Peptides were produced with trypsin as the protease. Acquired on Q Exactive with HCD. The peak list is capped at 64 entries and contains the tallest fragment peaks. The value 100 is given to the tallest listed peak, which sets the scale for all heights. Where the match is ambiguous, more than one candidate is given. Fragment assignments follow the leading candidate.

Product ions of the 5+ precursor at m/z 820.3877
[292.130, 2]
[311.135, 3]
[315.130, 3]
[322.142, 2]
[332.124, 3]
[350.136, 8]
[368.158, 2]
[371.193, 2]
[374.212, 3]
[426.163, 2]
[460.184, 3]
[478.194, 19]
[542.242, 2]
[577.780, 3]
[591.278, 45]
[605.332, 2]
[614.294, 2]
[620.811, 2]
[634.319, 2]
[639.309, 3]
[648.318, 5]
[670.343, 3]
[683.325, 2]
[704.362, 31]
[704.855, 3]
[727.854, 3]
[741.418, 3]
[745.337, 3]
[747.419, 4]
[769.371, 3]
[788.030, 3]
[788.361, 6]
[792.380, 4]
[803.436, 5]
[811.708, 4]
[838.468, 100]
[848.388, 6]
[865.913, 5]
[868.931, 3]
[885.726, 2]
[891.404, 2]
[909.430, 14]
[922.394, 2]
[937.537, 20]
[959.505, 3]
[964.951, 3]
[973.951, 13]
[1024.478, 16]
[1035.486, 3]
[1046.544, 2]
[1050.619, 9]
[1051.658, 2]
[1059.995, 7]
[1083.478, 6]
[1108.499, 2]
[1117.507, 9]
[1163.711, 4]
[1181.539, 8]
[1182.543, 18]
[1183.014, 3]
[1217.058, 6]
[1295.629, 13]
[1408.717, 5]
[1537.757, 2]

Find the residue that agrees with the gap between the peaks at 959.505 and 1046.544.
Observed difference: 87.039. Matching residue: serine (S). Residue mass: 87.032.

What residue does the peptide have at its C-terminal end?
Lysine (K)

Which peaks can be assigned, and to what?
747.419 = y6, 374.212 = y6 2+, 959.505 = y8, 1046.544 = y9, 620.811 = y11 2+, 670.343 = y12 2+, 727.854 = y13 2+, 792.380 = y14 2+, 865.913 = y15 2+, 909.430 = y16 2+, 973.951 = y17 2+, 1024.478 = y18 2+, 683.325 = y18 3+, 1059.995 = y19 2+, 1117.507 = y20 2+, 745.337 = y20 3+, 1181.539 = y22 2+, 788.030 = y22 3+, 1217.058 = y23 2+, 811.708 = y23 3+, 614.294 = b5, 1083.478 = b10, 542.242 = b10 2+, 1182.543 = b11, 1295.629 = b12, 648.318 = b12 2+, 1408.717 = b13, 704.855 = b13 2+, 1537.757 = b14, 868.931 = b16 2+, 964.951 = y17-H2O 2+, 1108.499 = y20-H2O 2+, 639.309 = b12-H2O 2+, 315.130 = AGAD internal, 371.193 = LEQ internal, 788.361 = y22 3+ isotope

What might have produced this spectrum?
{"FLSEHPGGEEVLLEQAGADATESFEDVGHSPDAREMLK": 0.99}

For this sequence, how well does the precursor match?
From the calculated m/z, 820.3865, an error of +1.5 ppm follows.

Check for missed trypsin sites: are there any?
After R34; 1 in total.